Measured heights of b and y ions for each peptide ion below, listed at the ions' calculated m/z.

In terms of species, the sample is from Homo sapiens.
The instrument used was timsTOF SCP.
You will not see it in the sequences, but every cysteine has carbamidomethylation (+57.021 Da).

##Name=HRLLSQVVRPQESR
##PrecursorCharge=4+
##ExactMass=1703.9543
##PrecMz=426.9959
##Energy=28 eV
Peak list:
(262.151, 89) = y2; (308.656, 82) = y5^2+; (391.194, 87) = y3; (407.251, 100) = b3; (485.775, 98) = y8^2+; (520.335, 38) = b4
(549.804, 71) = y9^2+; (593.320, 78) = y10^2+; (607.367, 40) = b5; (616.305, 69) = y5; (706.404, 48) = y12^2+
$$$$

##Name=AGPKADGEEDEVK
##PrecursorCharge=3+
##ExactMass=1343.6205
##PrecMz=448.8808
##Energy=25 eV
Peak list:
(354.214, 65) = b4; (425.251, 68) = b5; (490.251, 45) = y4; (540.278, 56) = b6; (560.262, 100) = y10^2+; (597.299, 85) = b7
(608.788, 73) = y11^2+; (619.293, 63) = y5; (637.299, 55) = y12^2+; (726.342, 71) = b8; (991.421, 47) = y9
$$$$

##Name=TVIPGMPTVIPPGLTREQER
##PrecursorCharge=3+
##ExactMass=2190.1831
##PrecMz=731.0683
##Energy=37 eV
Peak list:
(152.584, 4) = y2^2+; (314.207, 25) = b3; (409.709, 13) = y6^2+; (411.260, 50) = b4; (432.220, 23) = y3; (543.289, 50) = y9^2+
(591.815, 61) = y10^2+; (599.322, 37) = b6; (648.357, 34) = y11^2+; (696.375, 16) = b7; (697.891, 36) = y12^2+; (748.415, 38) = y13^2+
(796.941, 78) = y14^2+; (797.423, 22) = b8; (818.411, 27) = y6; (862.462, 37) = y15^2+; (890.972, 33) = y16^2+; (931.496, 31) = y7
(939.499, 100) = y17^2+; (944.522, 16) = b18^2+; (988.517, 57) = y8; (996.041, 4) = y18^2+; (1182.623, 22) = y10; (1295.707, 26) = y11
$$$$

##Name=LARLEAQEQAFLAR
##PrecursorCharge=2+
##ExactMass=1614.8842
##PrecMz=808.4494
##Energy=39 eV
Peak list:
(506.309, 62) = y4; (577.346, 78) = y5; (583.356, 61) = b5; (705.404, 90) = y6; (834.447, 100) = y7; (1033.542, 36) = y9
$$$$

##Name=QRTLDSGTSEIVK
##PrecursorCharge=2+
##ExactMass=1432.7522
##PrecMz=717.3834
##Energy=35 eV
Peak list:
(386.215, 54) = b3; (499.299, 35) = b4; (575.340, 22) = y5; (614.326, 78) = b5; (676.388, 77) = y6; (758.379, 55) = b7
(820.441, 47) = y8; (859.427, 100) = b8; (1075.501, 51) = b10; (1188.585, 30) = b11
$$$$